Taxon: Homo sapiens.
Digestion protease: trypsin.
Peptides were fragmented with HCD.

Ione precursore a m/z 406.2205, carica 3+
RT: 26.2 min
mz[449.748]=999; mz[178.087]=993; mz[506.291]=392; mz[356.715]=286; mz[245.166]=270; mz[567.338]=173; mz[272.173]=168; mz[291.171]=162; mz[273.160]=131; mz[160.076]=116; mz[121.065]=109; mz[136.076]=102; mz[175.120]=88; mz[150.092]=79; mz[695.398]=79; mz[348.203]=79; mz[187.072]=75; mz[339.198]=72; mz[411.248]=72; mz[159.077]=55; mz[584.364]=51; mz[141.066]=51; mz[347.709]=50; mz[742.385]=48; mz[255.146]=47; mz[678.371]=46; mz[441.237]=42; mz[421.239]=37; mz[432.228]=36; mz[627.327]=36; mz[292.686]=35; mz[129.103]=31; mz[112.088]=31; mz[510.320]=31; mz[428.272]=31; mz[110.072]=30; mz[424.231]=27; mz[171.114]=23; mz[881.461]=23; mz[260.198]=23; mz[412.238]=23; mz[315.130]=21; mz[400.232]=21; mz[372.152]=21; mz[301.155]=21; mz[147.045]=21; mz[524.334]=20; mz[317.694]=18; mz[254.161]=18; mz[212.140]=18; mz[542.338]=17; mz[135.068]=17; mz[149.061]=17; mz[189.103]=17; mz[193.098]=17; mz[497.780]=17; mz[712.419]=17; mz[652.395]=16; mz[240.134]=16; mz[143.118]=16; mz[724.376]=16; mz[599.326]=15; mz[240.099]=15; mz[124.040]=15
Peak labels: 449.748 [y8++], 178.087 [a1], 506.291 [y9++], 356.715 [y6++], 567.338 [y5-NH3], 272.173 [y2], 291.171 [a2], 136.076 [immonium Y], 175.120 [y1], 695.398 [y6-NH3], 348.203 [y6-NH3++], 187.072 [int(GE)], 411.248 [y3-NH3], 159.077 [int(GE-CO)], 584.364 [y5], 255.146 [y2-NH3], 441.237 [y8-NH3++], 421.239 [y7++], 292.686 [y5++], 112.088 [immonium R-NH3], 510.320 [y4-NH3], 428.272 [y3], 171.114 [int(LG)], 881.461 [y8-NH3], 315.130 [int(GEQ)], 372.152 [int(GEQG)], 301.155 [b2-H2O], 254.161 [y2-H2O], 497.780 [y9-NH3++], 712.419 [y6], 143.118 [int(LG-CO)]
Matches: {"(+42.01)-YLGEQGVRPR": 0.99}
Modified residues: acetylation on the N-terminus
Theoretical neutral mass: 1215.6360 Da
Explained intensity: 74%
Bonds covered: 8 of 9
Organism: Homo sapiens
Observed mass: 1215.640 Da
Residues the ladder does not order: G6-V7